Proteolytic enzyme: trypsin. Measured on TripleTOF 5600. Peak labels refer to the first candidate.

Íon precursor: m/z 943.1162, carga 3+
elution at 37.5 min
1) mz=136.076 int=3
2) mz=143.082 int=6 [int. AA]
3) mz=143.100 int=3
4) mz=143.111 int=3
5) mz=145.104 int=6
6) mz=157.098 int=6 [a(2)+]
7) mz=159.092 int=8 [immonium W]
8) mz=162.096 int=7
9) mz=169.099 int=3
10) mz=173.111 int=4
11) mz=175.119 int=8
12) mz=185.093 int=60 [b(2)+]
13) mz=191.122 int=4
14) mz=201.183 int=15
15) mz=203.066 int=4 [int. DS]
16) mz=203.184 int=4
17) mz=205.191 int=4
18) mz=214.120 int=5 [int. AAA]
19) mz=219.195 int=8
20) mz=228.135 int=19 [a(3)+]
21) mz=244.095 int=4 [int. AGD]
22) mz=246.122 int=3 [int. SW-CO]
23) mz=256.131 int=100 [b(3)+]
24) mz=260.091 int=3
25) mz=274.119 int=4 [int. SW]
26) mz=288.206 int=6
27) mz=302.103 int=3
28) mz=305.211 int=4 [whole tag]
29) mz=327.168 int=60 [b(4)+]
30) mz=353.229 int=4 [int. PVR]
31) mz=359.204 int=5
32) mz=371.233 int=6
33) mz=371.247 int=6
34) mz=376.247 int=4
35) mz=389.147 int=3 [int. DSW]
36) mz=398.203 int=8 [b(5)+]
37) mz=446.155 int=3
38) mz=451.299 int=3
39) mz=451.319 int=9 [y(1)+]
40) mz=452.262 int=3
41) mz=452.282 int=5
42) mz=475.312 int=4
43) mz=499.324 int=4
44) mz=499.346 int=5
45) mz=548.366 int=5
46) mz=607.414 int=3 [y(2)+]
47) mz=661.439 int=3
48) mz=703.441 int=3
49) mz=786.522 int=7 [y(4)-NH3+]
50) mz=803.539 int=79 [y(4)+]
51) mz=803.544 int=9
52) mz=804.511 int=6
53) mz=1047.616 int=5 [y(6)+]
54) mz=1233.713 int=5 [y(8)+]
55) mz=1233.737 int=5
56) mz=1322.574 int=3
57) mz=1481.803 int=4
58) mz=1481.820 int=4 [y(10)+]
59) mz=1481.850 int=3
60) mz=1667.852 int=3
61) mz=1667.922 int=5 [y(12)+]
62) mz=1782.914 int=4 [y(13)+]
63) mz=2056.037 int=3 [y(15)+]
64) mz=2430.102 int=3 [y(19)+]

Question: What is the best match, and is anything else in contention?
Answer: [Acetyl]-AAAAAGDSDSWDADTFSVEDPVRK[iTRAQ8plex]
Chance of being right: 99%

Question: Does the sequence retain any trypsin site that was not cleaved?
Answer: The number of missed sites is 1: after R23.

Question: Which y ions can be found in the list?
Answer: y1, y2, y4, y6, y8, y10, y12, y13, y15 and y19.

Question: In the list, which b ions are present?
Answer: b2, b3, b4 and b5.

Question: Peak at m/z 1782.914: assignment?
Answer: At m/z 1782.914 the ion is y(13)+, which denotes the last 13 residues (DADTFSVEDPVRK), charge 1+.